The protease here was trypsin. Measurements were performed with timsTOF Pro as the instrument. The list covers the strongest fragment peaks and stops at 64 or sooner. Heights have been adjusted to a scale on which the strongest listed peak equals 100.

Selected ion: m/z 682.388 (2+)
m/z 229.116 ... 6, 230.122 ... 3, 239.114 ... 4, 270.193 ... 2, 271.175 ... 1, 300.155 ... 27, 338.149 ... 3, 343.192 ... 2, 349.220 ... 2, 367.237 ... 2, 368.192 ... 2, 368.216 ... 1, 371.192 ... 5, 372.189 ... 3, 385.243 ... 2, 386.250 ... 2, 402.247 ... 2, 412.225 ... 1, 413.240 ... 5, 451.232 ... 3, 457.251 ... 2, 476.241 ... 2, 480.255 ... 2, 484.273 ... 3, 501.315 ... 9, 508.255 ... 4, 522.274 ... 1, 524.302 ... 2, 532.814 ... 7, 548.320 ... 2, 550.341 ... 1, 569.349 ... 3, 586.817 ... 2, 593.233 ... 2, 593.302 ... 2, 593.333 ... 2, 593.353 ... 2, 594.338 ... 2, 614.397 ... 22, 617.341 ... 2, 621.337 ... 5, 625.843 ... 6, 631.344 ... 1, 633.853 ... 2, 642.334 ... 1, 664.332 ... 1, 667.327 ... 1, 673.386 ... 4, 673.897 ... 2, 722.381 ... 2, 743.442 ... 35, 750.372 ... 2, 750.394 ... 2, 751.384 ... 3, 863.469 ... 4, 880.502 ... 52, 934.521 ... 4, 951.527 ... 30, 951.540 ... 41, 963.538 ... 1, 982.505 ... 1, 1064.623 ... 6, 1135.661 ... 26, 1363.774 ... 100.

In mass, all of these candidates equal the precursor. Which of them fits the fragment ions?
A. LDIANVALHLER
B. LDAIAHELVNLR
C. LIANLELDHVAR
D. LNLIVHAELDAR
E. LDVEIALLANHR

LDAIAHELVNLR, listed as B.

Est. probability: 99%
Ions assigned: b2 (229.116) | y2-H2O (270.193) | y2-NH3 (271.175) | b3 (300.155) | int AHE (338.149) | int DAIA (371.192) | a4 (385.243) | y3 (402.247) | b4 (413.240) | int IAHE (451.232) | b5 (484.273) | y4 (501.315) | y9-NH3 2+ (524.302) | y9 2+ (532.814) | b11-NH3 2+ (586.817) | y5 (614.397) | y11-NH3 2+ (617.341) | b6 (621.337) | y11 2+ (625.843) | prec-H2O 2+ (673.386) | a7 (722.381) | y6 (743.442) | b7 (750.372) | b8 (863.469) | y7 (880.502) | y8-NH3 (934.521) | y8 (951.540) | y9 (1064.623) | y10 (1135.661) | prec (1363.774)